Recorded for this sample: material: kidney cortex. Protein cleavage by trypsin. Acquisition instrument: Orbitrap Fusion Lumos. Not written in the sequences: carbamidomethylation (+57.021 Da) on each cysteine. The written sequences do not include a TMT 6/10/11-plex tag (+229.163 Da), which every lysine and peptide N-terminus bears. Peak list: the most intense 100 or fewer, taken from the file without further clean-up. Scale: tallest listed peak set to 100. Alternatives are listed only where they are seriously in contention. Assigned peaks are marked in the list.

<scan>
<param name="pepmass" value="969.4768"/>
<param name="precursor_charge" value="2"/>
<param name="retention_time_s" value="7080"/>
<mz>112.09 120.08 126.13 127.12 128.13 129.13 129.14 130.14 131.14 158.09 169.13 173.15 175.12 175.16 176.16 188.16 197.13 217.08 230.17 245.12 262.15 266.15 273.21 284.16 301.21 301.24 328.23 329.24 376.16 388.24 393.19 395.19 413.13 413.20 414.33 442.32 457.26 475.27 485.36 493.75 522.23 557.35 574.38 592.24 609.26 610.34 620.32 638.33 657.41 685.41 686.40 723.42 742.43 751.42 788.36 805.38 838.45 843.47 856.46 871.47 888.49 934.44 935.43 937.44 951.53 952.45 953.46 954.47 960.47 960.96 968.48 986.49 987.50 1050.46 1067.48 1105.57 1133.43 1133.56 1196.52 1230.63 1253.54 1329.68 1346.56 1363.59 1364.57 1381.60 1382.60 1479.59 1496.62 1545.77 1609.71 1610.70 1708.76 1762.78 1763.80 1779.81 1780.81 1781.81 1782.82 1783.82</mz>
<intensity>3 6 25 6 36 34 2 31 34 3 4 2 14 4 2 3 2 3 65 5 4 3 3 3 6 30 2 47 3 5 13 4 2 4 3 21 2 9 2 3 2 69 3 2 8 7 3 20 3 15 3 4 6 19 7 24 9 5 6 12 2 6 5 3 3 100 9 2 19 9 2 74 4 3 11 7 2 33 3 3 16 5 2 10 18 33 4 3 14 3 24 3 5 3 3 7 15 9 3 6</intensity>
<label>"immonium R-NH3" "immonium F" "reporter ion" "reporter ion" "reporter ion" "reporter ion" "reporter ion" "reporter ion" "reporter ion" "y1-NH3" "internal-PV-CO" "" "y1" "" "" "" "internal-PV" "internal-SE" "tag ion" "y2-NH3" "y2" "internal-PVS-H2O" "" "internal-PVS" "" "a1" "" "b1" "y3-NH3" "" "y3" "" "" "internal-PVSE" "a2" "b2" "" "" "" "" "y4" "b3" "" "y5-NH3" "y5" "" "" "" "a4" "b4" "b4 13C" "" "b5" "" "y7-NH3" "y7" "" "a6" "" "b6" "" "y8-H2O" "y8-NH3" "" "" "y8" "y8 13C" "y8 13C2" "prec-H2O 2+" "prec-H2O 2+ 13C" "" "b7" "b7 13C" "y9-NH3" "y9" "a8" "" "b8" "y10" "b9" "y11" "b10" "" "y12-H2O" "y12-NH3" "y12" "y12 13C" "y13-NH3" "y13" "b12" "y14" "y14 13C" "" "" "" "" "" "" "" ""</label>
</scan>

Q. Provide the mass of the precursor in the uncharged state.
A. Subtract 1.00728 from the m/z and multiply the result by 2: 1936.939 Da.

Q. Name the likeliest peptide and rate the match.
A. VLDQGEDFPVSEMSR - 99%

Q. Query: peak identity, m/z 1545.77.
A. You are looking at b12 at m/z 1545.77, which corresponds to the first 12 residues (VLDQGEDFPVSE), charge 1+.